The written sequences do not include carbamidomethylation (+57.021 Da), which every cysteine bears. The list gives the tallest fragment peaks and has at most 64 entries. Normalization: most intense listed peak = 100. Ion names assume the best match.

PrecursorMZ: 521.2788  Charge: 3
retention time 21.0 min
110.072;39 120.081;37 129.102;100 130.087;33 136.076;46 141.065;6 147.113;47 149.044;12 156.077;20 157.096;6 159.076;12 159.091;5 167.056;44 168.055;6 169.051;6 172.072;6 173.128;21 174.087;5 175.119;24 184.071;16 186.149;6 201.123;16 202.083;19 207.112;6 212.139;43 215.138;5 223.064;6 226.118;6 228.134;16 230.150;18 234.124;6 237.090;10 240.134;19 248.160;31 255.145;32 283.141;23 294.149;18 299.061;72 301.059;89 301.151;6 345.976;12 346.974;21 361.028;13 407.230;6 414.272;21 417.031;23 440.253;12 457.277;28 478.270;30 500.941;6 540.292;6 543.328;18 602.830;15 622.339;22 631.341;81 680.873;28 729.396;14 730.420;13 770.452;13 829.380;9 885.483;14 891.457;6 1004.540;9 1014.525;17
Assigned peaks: y1 = 147.11, y2 = 248.16, y7 = 891.46, y8 = 1004.54, y10++ = 602.83, y11++ = 631.34, y12++ = 680.87, b2 = 202.08, b3 = 301.15, y1-H2O = 129.10, y1-NH3 = 130.09, y2-H2O = 230.15, y11-H2O++ = 622.34, b2-H2O = 184.07, b3-H2O = 283.14, a2 = 174.09
ID: [Carbamyl]-GTVGSILDRKDETK (prob. 99%)
Elemental formula: C64H112N20O25 | Precursor error: +2.4 ppm | Share of listed intensity explained: 33% | Bonds covered: 7 of 13 | Neutral mass: 1560.815 Da

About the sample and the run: Origin (species): Homo sapiens. Recorded for this sample: material: lung tissue; clinical group: lung squamous cell carcinoma tumor; method: label-free LC-MS/MS, Q Exactive, basic reversed-phase fractionation; fraction: bRPLC fraction 09. Enzyme: trypsin. Ion dissociation was performed by HCD.